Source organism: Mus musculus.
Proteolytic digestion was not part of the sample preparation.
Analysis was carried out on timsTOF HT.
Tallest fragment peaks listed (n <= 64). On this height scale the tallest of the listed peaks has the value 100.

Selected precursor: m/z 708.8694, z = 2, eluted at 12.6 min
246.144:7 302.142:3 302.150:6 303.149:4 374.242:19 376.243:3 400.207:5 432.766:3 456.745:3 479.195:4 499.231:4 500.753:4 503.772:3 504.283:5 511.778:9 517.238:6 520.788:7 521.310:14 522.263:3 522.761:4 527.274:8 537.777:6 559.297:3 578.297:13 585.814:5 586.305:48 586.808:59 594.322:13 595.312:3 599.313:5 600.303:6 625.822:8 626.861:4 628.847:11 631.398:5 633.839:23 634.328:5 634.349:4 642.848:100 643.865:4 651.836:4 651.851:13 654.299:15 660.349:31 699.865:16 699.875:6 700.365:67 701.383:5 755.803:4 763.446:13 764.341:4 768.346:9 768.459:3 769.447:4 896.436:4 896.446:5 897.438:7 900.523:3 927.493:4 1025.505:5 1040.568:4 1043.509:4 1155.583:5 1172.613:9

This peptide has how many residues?
12 amino acid residues.

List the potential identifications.
PFGNTHNKFKLN
P(correct): 99%

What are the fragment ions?
246.144 is y2 | 374.242 is y3 | 521.310 is y4 | 763.446 is y6 | 1172.613 is y10 | 586.808 is y10++ | 660.349 is y11++ | 302.150 is b3 | 517.238 is b5 | 654.299 is b6 | 768.346 is b7 | 896.436 is b8 | 1043.509 is b9 | 522.263 is b9++ | 586.305 is b10++ | 642.848 is b11++ | 504.283 is y4-NH3 | 1155.583 is y10-NH3 | 578.297 is y10-NH3++ | 651.836 is y11-NH3++ | 499.231 is b5-H2O | 1025.505 is b9-H2O | 633.839 is b11-H2O++ | 634.328 is b11-NH3++ | 699.865 is prec-H2O++ | 700.365 is prec-NH3++ | 527.274 is internal-HNKF | 522.761 is b9++ isotope

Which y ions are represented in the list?
y2, y3, y4, y6, y10 and y11.

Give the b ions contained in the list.
b3, b5, b6, b7, b8, b9, b10 and b11.

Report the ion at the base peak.
m/z 642.848 = b11++; the first 11 residues (PFGNTHNKFKL), charge 2+.